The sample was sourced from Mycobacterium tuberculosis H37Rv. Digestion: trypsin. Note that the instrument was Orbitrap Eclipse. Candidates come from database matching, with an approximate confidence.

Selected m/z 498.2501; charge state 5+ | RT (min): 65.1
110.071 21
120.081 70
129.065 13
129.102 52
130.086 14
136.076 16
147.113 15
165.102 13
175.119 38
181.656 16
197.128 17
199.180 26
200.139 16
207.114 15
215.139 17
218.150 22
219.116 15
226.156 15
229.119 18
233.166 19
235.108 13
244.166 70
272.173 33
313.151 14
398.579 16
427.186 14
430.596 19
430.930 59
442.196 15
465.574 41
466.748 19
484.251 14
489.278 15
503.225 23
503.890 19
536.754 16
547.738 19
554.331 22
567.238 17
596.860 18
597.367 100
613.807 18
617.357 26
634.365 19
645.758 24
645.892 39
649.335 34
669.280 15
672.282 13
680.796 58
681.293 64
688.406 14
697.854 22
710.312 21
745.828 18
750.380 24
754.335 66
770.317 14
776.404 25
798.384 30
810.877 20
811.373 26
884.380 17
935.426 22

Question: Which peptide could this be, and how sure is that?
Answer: AKLPSGAELLFC[+57.0215]QHHANEHEAK (0.99)

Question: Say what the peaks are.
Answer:
y1: 147.113
y2: 218.150
y4: 484.251
y7: 798.384
y8: 935.426
y9++: 536.754
y11++: 680.796
y12++: 754.335
y12+++: 503.225
y13++: 810.877
b2: 200.139
b6: 554.331
y1-H2O: 129.102
y1-NH3: 130.086
y6-NH3: 710.312
y11-NH3++: 672.282
y12-NH3++: 745.828
b4-NH3++: 197.128
PSGA internal: 313.151
PSGAE internal: 442.196
imm(H): 110.071
imm(F): 120.081
y11++ isotope: 681.293
y13++ isotope: 811.373

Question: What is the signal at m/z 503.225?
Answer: At m/z 503.225: y12+++, corresponding to the last 12 residues (FCQHHANEHEAK), charge 3+.